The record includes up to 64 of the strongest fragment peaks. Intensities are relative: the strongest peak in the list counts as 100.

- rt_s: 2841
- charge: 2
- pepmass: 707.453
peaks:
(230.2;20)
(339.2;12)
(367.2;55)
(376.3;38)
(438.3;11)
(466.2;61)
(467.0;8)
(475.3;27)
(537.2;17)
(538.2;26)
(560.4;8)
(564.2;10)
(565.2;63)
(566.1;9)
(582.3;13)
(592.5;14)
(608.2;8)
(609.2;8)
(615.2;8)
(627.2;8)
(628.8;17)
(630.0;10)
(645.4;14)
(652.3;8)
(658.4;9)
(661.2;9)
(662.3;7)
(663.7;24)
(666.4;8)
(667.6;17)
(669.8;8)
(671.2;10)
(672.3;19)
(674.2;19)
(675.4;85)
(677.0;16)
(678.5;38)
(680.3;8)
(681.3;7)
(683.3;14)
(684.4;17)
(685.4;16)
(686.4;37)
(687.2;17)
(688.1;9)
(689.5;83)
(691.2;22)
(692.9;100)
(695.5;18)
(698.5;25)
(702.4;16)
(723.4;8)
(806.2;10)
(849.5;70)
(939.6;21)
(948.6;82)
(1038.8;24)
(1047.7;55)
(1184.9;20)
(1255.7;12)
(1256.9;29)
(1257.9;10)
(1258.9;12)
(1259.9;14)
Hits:
1. [TMT6plex]-HVVFGK[Acetyl]VK[TMT6plex]	very strong
Mods: a TMT 6/10/11-plex tag on the N-terminus, acetylation on K6 and a TMT 6/10/11-plex tag on K8; Formula: C62[13C]8H114N14[15N]2O14; Monoisotopic mass: 1412.8910 Da; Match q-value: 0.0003; From protein: Peptidyl-prolyl cis-trans isomerase A (PPIA, P62937); Residues: 126-133; Observed mass: 1412.891 Da; Residues whose order the peaks leave open: none
Peak annotations:
* 339.2 = a1
* 367.2 = b1
* 376.3 = y1
* 438.3 = a2
* 466.2 = b2
* 467.0 = b2 iso1
* 475.3 = y2
* 565.2 = b3
* 566.1 = b3 iso1
* 645.4 = y3
* 698.5 = precursor-H2O²⁺
* 702.4 = y4
* 849.5 = y5
* 939.6 = b6
* 948.6 = y6
* 1047.7 = y7

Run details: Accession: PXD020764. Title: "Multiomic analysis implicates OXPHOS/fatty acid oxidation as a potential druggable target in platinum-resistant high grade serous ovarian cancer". Taxonomy: Homo sapiens. The sample: material: cells; health: high grade serous ovarian cancer; extract: acetyl-lysine peptide enrichment (acetylome); multiplexed conditions: cell line pairs (platinum-sensitive and resistant), carboplatin 8 h, 24 h or vehicle, plus bridge channel. The peptides result from digestion with trypsin. Instrument used: Orbitrap Fusion. Fragmentation used: CID. Expect fragment mass errors of up to 0.5 m/z.